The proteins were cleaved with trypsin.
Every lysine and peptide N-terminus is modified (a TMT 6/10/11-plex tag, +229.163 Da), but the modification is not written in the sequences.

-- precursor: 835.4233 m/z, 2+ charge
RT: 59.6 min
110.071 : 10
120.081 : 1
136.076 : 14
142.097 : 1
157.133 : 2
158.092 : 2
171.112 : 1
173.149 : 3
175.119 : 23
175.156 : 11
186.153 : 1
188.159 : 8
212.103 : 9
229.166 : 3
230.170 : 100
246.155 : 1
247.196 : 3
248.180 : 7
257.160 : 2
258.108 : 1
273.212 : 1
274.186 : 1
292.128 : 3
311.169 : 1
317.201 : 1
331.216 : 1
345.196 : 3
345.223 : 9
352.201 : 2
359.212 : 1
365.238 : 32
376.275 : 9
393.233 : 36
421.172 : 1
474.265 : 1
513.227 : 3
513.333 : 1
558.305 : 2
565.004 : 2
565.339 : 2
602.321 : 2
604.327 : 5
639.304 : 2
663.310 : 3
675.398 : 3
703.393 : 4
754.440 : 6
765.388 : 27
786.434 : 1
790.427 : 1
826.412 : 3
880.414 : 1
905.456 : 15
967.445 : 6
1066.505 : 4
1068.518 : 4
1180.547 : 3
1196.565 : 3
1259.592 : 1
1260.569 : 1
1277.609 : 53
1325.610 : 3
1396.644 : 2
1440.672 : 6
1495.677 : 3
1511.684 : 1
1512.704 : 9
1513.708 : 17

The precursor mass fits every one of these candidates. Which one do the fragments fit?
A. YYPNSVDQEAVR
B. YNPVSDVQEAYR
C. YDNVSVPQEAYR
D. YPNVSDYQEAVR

Chosen: D (YPNVSDYQEAVR). Count the b and y ions that match: 12 for A, 12 for B, 4 for C and 21 for D.

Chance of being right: 99%
Marked peaks: {"136.076": "Y immonium", "158.092": "y1-NH3", "171.112": "int. AV", "175.119": "y1", "212.103": "int. PN", "230.170": "tag ion", "257.160": "y2-NH3", "258.108": "int. QE", "274.186": "y2", "292.128": "int. YQ", "311.169": "int. PNV", "345.223": "y3", "365.238": "a1", "393.233": "b1", "421.172": "int. YQE", "474.265": "y4", "513.227": "int. PNVSD", "602.321": "y5", "604.327": "b3", "639.304": "y11++", "675.398": "a4", "703.393": "b4", "765.388": "y6", "790.427": "b5", "826.412": "precursor-H2O++", "880.414": "y7", "905.456": "b6", "967.445": "y8", "1066.505": "y9", "1068.518": "b7", "1180.547": "y10", "1196.565": "b8", "1259.592": "y11-H2O", "1260.569": "y11-NH3", "1277.609": "y11", "1325.610": "b9", "1396.644": "b10"}